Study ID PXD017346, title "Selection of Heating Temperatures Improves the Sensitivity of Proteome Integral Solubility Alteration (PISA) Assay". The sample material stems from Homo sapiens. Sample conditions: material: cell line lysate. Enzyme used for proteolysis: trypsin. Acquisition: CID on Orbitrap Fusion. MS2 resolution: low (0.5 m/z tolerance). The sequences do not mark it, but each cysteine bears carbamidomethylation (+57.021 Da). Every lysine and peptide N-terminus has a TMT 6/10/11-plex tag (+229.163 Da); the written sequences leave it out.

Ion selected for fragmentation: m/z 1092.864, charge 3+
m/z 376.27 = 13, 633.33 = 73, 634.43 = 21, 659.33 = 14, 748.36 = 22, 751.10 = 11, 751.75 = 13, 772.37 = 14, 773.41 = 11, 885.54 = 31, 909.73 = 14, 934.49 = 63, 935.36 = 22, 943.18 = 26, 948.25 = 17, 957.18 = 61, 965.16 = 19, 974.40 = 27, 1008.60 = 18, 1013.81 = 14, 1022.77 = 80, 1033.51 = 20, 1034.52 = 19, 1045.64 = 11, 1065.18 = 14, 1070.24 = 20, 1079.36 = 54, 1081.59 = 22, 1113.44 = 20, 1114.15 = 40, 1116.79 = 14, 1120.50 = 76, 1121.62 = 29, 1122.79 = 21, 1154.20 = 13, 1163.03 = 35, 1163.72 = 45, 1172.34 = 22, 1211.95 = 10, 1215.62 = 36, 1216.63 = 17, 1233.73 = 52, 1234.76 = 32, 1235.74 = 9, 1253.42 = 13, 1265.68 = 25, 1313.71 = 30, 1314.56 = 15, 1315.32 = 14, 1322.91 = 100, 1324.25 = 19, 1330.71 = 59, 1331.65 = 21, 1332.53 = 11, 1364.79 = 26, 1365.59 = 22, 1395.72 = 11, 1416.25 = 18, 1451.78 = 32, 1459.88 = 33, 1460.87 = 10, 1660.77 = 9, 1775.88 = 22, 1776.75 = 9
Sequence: SNGGNLLCAVDESNDHMLSVWDWAK - 0.99
Modifications: only the fixed ones; Formula: C136[13C]8H220N36[15N]2O45S2; Theoretical neutral mass: 3275.5745 Da; Share of listed intensity explained: 73%; Backbone bonds with an ion: 17 of 24; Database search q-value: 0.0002; Source protein: Echinoderm microtubule-associated protein-like 2 (EML2, O95834); Position in protein: 170-194
Peak identities: 376.27 -> y1, 633.33 -> y3, 634.43 -> y3 isotope, 659.33 -> b5, 748.36 -> y4, 772.37 -> b6, 885.54 -> b7, 909.73 -> y13^2+, 934.49 -> y5, 935.36 -> y5 isotope, 957.18 -> b16^2+, 965.16 -> y14-H2O^2+, 974.40 -> y14^2+, 1022.77 -> b17^2+, 1033.51 -> y6, 1045.64 -> b8, 1070.24 -> b18-H2O^2+, 1079.36 -> b18^2+, 1116.79 -> y17^2+, 1120.50 -> y7, 1121.62 -> y7 isotope, 1163.03 -> b20-H2O^2+, 1172.34 -> b20^2+, 1215.62 -> b10, 1216.63 -> b10 isotope, 1233.73 -> y8, 1234.76 -> y8 isotope, 1253.42 -> y19^2+, 1313.71 -> b11-NH3 or b22-H2O^2+, 1322.91 -> b22^2+, 1330.71 -> b11, 1331.65 -> b11 isotope, 1364.79 -> y9, 1365.59 -> y9 isotope, 1459.88 -> b12, 1460.87 -> b12 isotope, 1660.77 -> b14, 1775.88 -> b15, 1776.75 -> b15 isotope